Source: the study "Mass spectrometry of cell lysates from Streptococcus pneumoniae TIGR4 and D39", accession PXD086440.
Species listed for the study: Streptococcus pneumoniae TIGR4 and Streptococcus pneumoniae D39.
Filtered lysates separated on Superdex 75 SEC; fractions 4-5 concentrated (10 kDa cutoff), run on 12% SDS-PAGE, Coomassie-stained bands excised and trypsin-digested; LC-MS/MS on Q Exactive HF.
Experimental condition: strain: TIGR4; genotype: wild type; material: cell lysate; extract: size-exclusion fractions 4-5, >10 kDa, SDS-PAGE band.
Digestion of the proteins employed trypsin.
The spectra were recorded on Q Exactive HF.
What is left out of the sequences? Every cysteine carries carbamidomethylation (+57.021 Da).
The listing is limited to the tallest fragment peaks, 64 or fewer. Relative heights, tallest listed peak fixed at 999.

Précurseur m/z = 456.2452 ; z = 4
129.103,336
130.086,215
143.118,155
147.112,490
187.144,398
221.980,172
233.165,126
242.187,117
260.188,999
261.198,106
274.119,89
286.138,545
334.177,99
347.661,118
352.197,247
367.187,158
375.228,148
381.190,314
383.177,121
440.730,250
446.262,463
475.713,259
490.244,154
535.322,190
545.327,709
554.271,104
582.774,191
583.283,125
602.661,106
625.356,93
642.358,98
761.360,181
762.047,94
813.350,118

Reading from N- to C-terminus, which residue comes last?
Lysine (K).

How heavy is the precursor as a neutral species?
1820.952 Da, which is the difference m/z − 1.00728 multiplied by 4.

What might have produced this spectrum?
- TLHSGQHFAQGIVADLK	99%

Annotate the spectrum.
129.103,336 [y1-H2O]
130.086,215 [y1-NH3]
143.118,155 [?]
147.112,490 [y1]
187.144,398 [a2]
221.980,172 [?]
233.165,126 [?]
242.187,117 [y2-H2O]
260.188,999 [?]
261.198,106 [?]
274.119,89 [?]
286.138,545 [int(VAD)]
334.177,99 [?]
347.661,118 [?]
352.197,247 [b3]
367.187,158 [?]
375.228,148 [y3]
381.190,314 [b7++]
383.177,121 [?]
440.730,250 [?]
446.262,463 [y4]
475.713,259 [?]
490.244,154 [b9++]
535.322,190 [?]
545.327,709 [y5]
554.271,104 [b10++]
582.774,191 [b11++]
583.283,125 [?]
602.661,106 [?]
625.356,93 [?]
642.358,98 [?]
761.360,181 [b7]
762.047,94 [?]
813.350,118 [?]

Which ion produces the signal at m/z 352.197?
At m/z 352.197 the ion is b3, which denotes the first 3 residues (TLH), charge 1+.

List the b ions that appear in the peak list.
b3, b7, b9, b10 and b11.